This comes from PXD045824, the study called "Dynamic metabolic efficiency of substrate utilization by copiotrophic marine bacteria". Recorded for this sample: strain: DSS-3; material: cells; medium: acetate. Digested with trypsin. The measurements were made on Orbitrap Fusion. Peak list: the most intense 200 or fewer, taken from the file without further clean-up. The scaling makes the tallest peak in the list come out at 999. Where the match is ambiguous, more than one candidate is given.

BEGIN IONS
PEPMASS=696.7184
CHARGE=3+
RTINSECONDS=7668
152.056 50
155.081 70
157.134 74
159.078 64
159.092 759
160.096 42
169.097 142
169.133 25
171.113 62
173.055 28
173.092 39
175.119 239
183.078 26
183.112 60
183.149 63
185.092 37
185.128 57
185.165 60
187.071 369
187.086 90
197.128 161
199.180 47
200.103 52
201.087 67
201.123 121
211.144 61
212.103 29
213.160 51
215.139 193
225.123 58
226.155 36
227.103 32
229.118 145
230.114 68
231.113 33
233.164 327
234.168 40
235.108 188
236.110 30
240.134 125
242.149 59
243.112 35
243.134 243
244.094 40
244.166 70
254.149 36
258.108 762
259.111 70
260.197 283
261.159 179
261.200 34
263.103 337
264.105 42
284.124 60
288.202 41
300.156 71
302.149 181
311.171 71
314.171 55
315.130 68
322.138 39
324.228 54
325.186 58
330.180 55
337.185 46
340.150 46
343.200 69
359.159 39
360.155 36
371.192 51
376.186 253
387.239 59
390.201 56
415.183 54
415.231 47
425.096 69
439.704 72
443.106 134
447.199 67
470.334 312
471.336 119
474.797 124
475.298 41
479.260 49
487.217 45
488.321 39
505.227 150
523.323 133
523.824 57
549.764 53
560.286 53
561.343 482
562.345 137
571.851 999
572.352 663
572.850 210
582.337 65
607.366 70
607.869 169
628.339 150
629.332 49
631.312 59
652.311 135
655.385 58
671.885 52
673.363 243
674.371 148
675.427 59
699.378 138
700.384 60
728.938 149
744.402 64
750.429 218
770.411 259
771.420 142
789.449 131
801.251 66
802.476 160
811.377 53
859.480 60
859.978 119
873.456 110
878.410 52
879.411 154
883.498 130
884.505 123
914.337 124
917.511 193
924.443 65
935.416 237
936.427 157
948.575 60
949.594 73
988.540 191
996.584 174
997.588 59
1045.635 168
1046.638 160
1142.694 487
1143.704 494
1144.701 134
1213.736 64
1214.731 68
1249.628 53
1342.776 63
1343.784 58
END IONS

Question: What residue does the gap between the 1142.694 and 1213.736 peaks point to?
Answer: The residue mass of alanine (A) is 71.037, which matches the gap of 71.042.

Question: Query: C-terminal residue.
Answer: K, lysine.

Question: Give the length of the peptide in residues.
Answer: Residues: 19.

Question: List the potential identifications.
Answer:
1) AGEIDFIEAPPHDLLPLLK: very high

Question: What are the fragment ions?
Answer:
571.85	y10++
258.11	b3
572.35	y10++ isotope
1143.70	y10 isotope
1142.69	y10
470.33	y4
260.20	y2
376.19	internal IDF
673.36	internal PPHDLL
572.85	y10++ 2nd isotope
1045.64	y9
1046.64	y9 isotope
505.23	internal EIDF
674.37	internal PPHDLL isotope
1144.70	y10 2nd isotope
523.32	y9++
474.80	y8++
859.98	y15++ isotope
471.34	y4 isotope
300.16	internal GEI
259.11	b3 isotope
607.37	y11++
343.20	a4
230.11	a3
1214.73	y11 isotope
447.20	internal PPHD
1213.74	y11
1342.78	y12
859.48	y15++
1343.78	y12 isotope
523.82	y9++ isotope
390.20	internal FIE
314.17	internal IEA
324.23	internal LLP
415.18	internal GEID
560.29	internal PPHDL
671.89	y12++
371.19	b4
479.26	internal HDLL
475.30	y8++ isotope
261.20	y2 isotope

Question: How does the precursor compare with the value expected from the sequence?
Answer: Referenced to the computed m/z of 696.7174, the error is +1.5 ppm.

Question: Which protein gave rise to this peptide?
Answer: Oligopeptide ABC transporter, periplasmic oligopeptide-binding protein (SPO1210, Q5LU48, Ruegeria pomeroyi), residues 254 to 272.

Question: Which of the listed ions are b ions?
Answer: b3 and b4.